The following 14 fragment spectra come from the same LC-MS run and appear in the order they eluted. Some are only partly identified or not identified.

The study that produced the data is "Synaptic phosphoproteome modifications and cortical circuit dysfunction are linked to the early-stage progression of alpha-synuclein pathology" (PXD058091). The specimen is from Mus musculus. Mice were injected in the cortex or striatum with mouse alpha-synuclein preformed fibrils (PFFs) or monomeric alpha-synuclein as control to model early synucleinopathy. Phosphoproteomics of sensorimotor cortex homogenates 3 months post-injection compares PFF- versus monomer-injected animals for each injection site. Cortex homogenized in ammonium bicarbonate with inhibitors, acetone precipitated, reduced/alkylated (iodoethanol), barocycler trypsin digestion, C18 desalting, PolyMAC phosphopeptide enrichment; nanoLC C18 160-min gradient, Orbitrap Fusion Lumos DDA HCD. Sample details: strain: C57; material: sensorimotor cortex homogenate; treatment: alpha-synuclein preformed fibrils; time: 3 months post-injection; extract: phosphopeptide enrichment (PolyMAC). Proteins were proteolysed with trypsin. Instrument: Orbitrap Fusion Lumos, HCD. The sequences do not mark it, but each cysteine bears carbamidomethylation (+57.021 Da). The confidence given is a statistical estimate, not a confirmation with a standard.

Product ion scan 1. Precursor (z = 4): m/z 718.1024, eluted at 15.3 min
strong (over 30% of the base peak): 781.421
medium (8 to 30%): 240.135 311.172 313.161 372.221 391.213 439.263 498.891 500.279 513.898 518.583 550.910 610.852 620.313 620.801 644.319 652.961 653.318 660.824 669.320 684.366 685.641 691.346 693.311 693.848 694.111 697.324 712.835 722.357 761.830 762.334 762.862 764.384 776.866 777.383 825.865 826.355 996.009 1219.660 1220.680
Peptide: RSS[+79.9663]PSNRPPDGPGHQPAAAKPPSPAQGK (70%); or RS[+79.9663]SPSNRPPDGPGHQPAAAKPPSPAQGK (15%); or something unlisted (15%)
Neutral mass: 2868.380 Da
What each peak is for the leading candidate: {"y(5)": 500.28, "y(7)": 684.37, "y(8)": 781.42, "y(8)^2": 391.21, "y(13)": 1219.66, "b(13)^2": 693.31, "b(14)^2": 761.83, "b(15)^2": 825.87, "b(15)^3": 550.91, "y(8)-NH3": 764.38, "b(3)-H3PO4": 313.16, "b(13)-H3PO4^2": 644.32, "b(14)-H3PO4^2": 712.84, "b(15)-H3PO4^2": 776.87, "b(20)-H3PO4^2": 996.01, "internal-PAA": 240.14, "internal-PAAA": 311.17, "internal-PAAAK": 439.26, "b(14)^2 13C": 762.33}

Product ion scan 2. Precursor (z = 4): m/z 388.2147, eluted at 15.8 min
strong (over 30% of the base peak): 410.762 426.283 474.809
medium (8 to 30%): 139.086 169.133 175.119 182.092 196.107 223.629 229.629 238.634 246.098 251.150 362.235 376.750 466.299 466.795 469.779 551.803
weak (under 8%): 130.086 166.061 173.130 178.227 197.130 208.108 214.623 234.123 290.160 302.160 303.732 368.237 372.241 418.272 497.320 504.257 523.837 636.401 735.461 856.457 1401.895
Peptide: LHSS[+79.9663]PPVVRPRPK (70%); or LHS[+79.9663]SPPVVRPRPK (20%)
From protein: Microtubule-associated serine/threonine-protein kinase 1 (Mast1, Q9R1L5)
Taxon: Mus musculus
Neutral mass: 1548.830 Da
What each peak is for the leading candidate: {"y(4)": 497.32, "y(6)^2": 376.75, "y(7)^2": 426.28, "y(8)^2": 474.81, "b(2)": 251.15, "y(1)-NH3": 130.09, "y(6)-NH3": 735.46, "y(6)-NH3^2": 368.24, "y(8)-NH3^2": 466.30, "b(5)-H3PO4": 504.26, "internal-PV-CO": 169.13, "internal-PV": 197.13}

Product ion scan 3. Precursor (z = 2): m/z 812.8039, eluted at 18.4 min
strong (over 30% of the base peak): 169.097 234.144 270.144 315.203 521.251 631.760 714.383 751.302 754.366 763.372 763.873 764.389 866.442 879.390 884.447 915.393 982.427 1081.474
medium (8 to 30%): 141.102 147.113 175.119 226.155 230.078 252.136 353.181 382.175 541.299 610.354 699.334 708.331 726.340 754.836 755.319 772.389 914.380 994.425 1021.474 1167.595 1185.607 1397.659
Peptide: DNS[+79.9663]SFDKDDSQMR (50%); or DNSS[+79.9663]FDKDDSQMR (40%)
From protein: R3H domain containing 1 (R3hdm1, E9Q9Q2)
Taxon: Mus musculus
Neutral mass: 1623.593 Da
What each peak is for the leading candidate: {"y(1)": 175.12, "y(4)": 521.25, "y(6)": 751.30, "y(7)": 879.39, "y(8)": 994.43, "b(2)": 230.08}

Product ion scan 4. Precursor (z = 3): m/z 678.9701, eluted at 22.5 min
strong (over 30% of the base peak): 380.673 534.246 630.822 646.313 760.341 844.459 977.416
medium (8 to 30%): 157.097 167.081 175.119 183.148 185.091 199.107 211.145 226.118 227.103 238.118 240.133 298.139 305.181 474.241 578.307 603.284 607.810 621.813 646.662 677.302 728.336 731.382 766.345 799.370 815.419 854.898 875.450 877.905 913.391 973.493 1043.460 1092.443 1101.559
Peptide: LPEAATGKGS[+79.9663]PGEPEAGACR (85%); or LPEAAT[+79.9663]GKGSPGEPEAGACR (5%)
Share of listed intensity explained: 35%
From protein: E3 ubiquitin-protein ligase MARCHF11 (Marchf11, Q8CBH7)
Taxon: Mus musculus
Neutral mass: 2033.888 Da
What each peak is for the leading candidate: {"y(1)": 175.12, "y(5)": 534.25, "y(7)": 760.34, "y(7)^2": 380.67, "y(10)": 1043.46, "b(2)": 211.15, "y(15)-H3PO4^2": 728.34, "y(17)-H3PO4^2": 799.37, "a(2)": 183.15, "parent-H3PO4^3": 646.31, "internal-PEA": 298.14}

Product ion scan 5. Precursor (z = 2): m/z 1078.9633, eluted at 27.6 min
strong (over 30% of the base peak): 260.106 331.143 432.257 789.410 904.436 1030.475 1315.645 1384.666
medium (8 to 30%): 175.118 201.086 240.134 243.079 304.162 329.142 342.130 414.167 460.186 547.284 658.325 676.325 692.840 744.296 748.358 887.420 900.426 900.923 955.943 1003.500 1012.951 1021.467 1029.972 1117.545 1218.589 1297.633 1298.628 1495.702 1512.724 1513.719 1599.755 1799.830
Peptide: MQAESQS[+79.9663]PTNVDLEDKER (99%)
Share of listed intensity explained: 90%
From protein: 182 kDa tankyrase-1-binding protein (Tnks1bp1, P58871)
Taxon: Mus musculus
Neutral mass: 2155.912 Da
What each peak is: {"y(1)": 175.12, "y(2)": 304.16, "y(3)": 432.26, "y(4)": 547.28, "y(5)": 676.33, "y(6)": 789.41, "y(7)": 904.44, "y(8)": 1003.50, "y(9)": 1117.55, "y(10)": 1218.59, "y(11)": 1315.65, "y(11)^2": 658.33, "b(2)": 260.11, "b(3)": 331.14, "b(4)": 460.19, "y(7)-NH3": 887.42, "y(11)-H2O": 1297.63, "y(11)-NH3": 1298.63, "y(12)-H3PO4": 1384.67, "y(12)-H3PO4^2": 692.84, "y(13)-H3PO4": 1512.72, "y(14)-H3PO4": 1599.76, "y(16)-H3PO4": 1799.83, "y(16)-H3PO4^2": 900.43, "b(2)-NH3": 243.08, "b(7)-H3PO4": 744.30, "parent-H3PO4^2": 1029.97, "internal-AE": 201.09, "y(16)-H3PO4^2 13C": 900.92, "parent-H3PO4^2 13C": 1030.48, "y(13)-H3PO4 13C": 1513.72}

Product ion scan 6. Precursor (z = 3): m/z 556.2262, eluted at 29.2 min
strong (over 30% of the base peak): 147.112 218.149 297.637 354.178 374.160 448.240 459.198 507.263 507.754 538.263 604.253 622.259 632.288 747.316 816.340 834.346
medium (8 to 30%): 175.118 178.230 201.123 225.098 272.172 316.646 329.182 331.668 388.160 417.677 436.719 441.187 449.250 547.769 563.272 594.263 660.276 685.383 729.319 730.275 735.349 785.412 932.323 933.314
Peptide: FSHSYLSDS[+79.9663]DTEAK (99%)
Share of listed intensity explained: 64%
From protein: Unconventional myosin-XVIIIa (Myo18a, Q9JMH9)
Taxon: Mus musculus
Neutral mass: 1665.657 Da
What each peak is: {"y(1)": 147.11, "y(2)": 218.15, "y(4)": 448.24, "y(5)": 563.27, "y(6)": 730.28, "y(8)": 932.32, "b(4)": 459.20, "b(5)": 622.26, "b(6)": 735.35, "y(2)-NH3": 201.12, "y(3)-H2O": 329.18, "y(6)-H3PO4": 632.29, "y(6)-H3PO4^2": 316.65, "y(7)-H3PO4": 747.32, "y(7)-H3PO4^2": 374.16, "y(8)-H3PO4": 834.35, "y(8)-H3PO4^2": 417.68, "b(4)-H2O": 441.19, "b(5)-H2O": 604.25, "a(5)": 594.26, "internal-SH": 225.10, "internal-HSY": 388.16}

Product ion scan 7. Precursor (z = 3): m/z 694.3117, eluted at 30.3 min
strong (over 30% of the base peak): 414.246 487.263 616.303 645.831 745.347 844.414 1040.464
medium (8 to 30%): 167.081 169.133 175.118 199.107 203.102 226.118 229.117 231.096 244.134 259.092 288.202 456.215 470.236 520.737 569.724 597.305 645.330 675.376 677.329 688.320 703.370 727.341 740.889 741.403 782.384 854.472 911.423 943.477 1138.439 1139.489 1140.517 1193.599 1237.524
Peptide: ASRVPSS[+79.9663]DEEVVEEPQSR (50%); or ASRVPS[+79.9663]SDEEVVEEPQSR (45%)
From protein: 182 kDa tankyrase-1-binding protein (Tnks1bp1, P58871)
Taxon: Mus musculus
Neutral mass: 2079.913 Da
What each peak is for the leading candidate: {"y(1)": 175.12, "y(4)": 487.26, "y(4)^2": 244.13, "y(5)": 616.30, "y(6)": 745.35, "y(7)": 844.41, "y(8)": 943.48, "b(4)": 414.25, "b(10)": 1138.44, "b(10)^2": 569.72, "y(4)-NH3": 470.24, "y(6)-H2O": 727.34, "b(8)-H3PO4": 782.38, "b(9)-H3PO4": 911.42, "b(9)-H3PO4^2": 456.22, "b(10)-H3PO4": 1040.46, "b(10)-H3PO4^2": 520.74, "internal-PQ": 226.12, "internal-EV": 229.12, "internal-EE-CO": 231.10, "internal-EE": 259.09}

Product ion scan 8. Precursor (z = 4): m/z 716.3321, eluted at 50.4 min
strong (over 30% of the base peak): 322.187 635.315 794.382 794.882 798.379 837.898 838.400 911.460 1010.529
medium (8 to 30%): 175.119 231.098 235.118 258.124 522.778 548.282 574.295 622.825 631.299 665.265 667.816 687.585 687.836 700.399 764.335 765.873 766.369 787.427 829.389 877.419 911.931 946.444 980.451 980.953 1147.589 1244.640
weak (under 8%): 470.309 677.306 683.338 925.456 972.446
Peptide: KKNVTESS[+79.9663]SFSGGDNPHVLYSPEFR (55%); or KKNVTESSS[+79.9663]FSGGDNPHVLYSPEFR (30%); or KKNVTES[+79.9663]SSFSGGDNPHVLYSPEFR (15%)
From protein: Myelin-associated glycoprotein (Mag, P20917)
Taxon: Mus musculus
Neutral mass: 2861.299 Da
What each peak is for the leading candidate: {"y(1)": 175.12, "y(2)": 322.19, "y(4)": 548.28, "y(5)": 635.32, "y(6)": 798.38, "y(7)": 911.46, "y(8)": 1010.53, "y(9)": 1147.59, "y(9)^2": 574.30, "y(10)": 1244.64, "y(10)^2": 622.83, "y(13)^2": 765.87, "y(14)^2": 794.38, "y(15)^2": 837.90, "b(4)": 470.31, "b(6)": 700.40, "b(7)": 787.43, "y(15)-NH3^2": 829.39, "internal-TE": 231.10, "internal-PH": 235.12, "y(13)^2 13C": 766.37, "y(14)^2 13C": 794.88, "y(15)^2 13C": 838.40}

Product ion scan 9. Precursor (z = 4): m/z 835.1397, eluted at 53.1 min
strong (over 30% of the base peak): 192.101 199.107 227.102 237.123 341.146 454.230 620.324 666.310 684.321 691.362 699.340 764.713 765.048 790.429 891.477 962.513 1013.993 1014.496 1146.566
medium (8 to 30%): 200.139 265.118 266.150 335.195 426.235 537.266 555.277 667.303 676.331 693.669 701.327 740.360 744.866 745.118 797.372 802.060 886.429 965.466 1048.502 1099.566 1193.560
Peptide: YTPENLTEPVS[+79.9663]PSASHYGVEHATVAPTSSTK (90%)
Share of listed intensity explained: 66%
From protein: Tyrosine-protein kinase Yes (Yes1, Q04736)
Taxon: Mus musculus
Neutral mass: 3336.530 Da
What each peak is: {"y(3)": 335.20, "y(6)": 620.32, "y(7)": 691.36, "y(8)": 790.43, "y(9)": 891.48, "y(10)": 962.51, "y(11)": 1099.57, "y(17)^2": 886.43, "y(19)^2": 965.47, "y(20)^2": 1013.99, "y(20)^3": 676.33, "y(23)^3": 797.37, "b(2)": 265.12, "y(21)-H3PO4^2": 1048.50, "y(23)-H3PO4^2": 1146.57, "a(2)": 237.12, "internal-TP": 199.11, "internal-PE": 227.10, "internal-PEN": 341.15, "internal-PENL": 454.23, "internal-PENLT": 555.28, "internal-PENLTE": 684.32, "y(20)^2 13C": 1014.50}

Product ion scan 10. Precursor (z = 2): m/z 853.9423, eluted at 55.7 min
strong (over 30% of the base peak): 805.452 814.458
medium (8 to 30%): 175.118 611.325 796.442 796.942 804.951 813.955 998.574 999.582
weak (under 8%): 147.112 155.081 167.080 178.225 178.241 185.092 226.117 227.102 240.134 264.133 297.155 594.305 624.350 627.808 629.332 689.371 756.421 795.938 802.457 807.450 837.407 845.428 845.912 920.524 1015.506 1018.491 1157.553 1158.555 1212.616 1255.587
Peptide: RLASNS[+79.9663]PVLPQAFAR (80%); or RLAS[+79.9663]NSPVLPQAFAR (10%)
From protein: 26S proteasome non-ATPase regulatory subunit 9 (Psmd9, Q9CR00)
Taxon: Mus musculus
Neutral mass: 1705.870 Da
What each peak is for the leading candidate: {"y(1)": 175.12, "y(6)": 689.37, "y(7)": 802.46, "y(9)": 998.57, "b(6)-H3PO4": 611.33, "b(8)-H3PO4": 807.45, "b(9)-H3PO4": 920.52, "parent-H3PO4^2": 804.95, "parent-NH3^2": 845.43, "internal-PQA": 297.16, "y(9) 13C": 999.58}

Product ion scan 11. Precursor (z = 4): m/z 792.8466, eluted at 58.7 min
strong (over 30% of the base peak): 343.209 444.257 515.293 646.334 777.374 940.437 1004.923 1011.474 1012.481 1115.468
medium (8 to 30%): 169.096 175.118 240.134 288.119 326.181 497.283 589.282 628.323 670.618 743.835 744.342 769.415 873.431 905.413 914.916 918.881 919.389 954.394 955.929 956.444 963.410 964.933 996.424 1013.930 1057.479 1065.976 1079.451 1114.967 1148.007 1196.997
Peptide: DKAHHPLSGS[+79.9663]PEENSSTATMAYMMATPAR (50%); or DKAHHPLS[+79.9663]GSPEENSSTATMAYMMATPAR (15%); or DKAHHPLSGSPEENSS[+79.9663]TATMAYMMATPAR (10%); or DKAHHPLSGSPEENS[+79.9663]STATMAYMMATPAR (10%); or something unlisted (15%)
From protein: Rho GTPase-activating protein 32 (Arhgap32, Q811P8)
Taxon: Mus musculus
Neutral mass: 3167.357 Da
What each peak is for the leading candidate: {"y(1)": 175.12, "y(3)": 343.21, "y(4)": 444.26, "y(5)": 515.29, "y(6)": 646.33, "y(7)": 777.37, "y(8)": 940.44, "y(9)": 1011.47, "b(5)": 589.28, "b(18)^2": 963.41, "b(19)^2": 1013.93, "b(20)^2": 1079.45, "b(21)^2": 1114.97, "y(3)-NH3": 326.18, "y(5)-H2O": 497.28, "y(6)-H2O": 628.32, "b(17)-H2O^2": 918.88, "b(18)-H2O^2": 954.39, "b(19)-H3PO4^2": 964.93, "b(19)-H2O^2": 1004.92, "b(21)-H3PO4^2": 1065.98, "internal-PA": 169.10, "b(17)-H2O^2 13C": 919.39, "y(9) 13C": 1012.48, "b(21)^2 13C": 1115.47}

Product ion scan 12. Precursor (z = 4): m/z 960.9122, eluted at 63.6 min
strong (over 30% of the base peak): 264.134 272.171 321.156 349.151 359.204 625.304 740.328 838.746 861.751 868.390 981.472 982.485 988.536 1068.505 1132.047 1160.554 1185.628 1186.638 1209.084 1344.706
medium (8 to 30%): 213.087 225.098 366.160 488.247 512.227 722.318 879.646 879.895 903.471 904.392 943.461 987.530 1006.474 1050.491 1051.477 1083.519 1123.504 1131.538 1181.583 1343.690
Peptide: MPHSAS[+79.9663]FPDVDTTSNYHAQDYGSALSLQDHESPR (50%); or MPHS[+79.9663]ASFPDVDTTSNYHAQDYGSALSLQDHESPR (30%); or something unlisted (20%)
Neutral mass: 3839.620 Da
What each peak is for the leading candidate: {"y(2)": 272.17, "y(3)": 359.20, "y(4)": 488.25, "y(5)": 625.30, "y(6)": 740.33, "y(7)": 868.39, "y(8)": 981.47, "y(9)": 1068.51, "y(10)": 1181.58, "b(3)": 366.16, "y(6)-H2O": 722.32, "y(9)-H2O": 1050.49, "b(10)-H3PO4": 1051.48}

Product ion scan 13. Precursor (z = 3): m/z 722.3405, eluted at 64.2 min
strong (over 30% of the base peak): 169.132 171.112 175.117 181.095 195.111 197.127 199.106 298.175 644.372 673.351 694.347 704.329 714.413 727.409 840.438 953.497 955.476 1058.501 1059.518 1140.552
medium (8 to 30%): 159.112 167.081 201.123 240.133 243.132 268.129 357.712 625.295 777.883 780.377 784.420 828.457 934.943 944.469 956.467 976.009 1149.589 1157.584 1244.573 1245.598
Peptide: AVLETPSTQGQDGS[+79.9663]PESLIR (90%)
Share of listed intensity explained: 23%
From protein: Cullin-9 (Cul9, Q80TT8)
Taxon: Mus musculus
Neutral mass: 2164.000 Da
What each peak is: {"y(1)": 175.12, "y(6)": 714.41, "y(6)^2": 357.71, "b(2)": 171.11, "y(9)-H3PO4": 955.48, "y(11)-H3PO4": 1140.55}

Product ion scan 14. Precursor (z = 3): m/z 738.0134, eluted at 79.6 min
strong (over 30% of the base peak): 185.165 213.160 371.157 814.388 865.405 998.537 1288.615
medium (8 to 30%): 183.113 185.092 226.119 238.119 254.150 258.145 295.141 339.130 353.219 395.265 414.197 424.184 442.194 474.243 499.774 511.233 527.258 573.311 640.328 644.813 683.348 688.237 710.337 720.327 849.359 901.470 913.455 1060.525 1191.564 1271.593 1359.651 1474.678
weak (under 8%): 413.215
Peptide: [-17.0265]-QSGT[+79.9663]PPGMGAPGIPGASIVGGAGGR (75%); or [-17.0265]-QS[+79.9663]GTPPGMGAPGIPGASIVGGAGGR (15%)
From protein: RAB11-binding protein RELCH (Relch, Q148V7)
Taxon: Mus musculus
Neutral mass: 2211.018 Da
What each peak is for the leading candidate: {"y(6)": 474.24, "y(7)": 573.31, "y(12)": 998.54, "y(12)^2": 499.77, "b(7)": 688.24, "b(4)-H3PO4": 339.13, "b(10)-H3PO4": 849.36}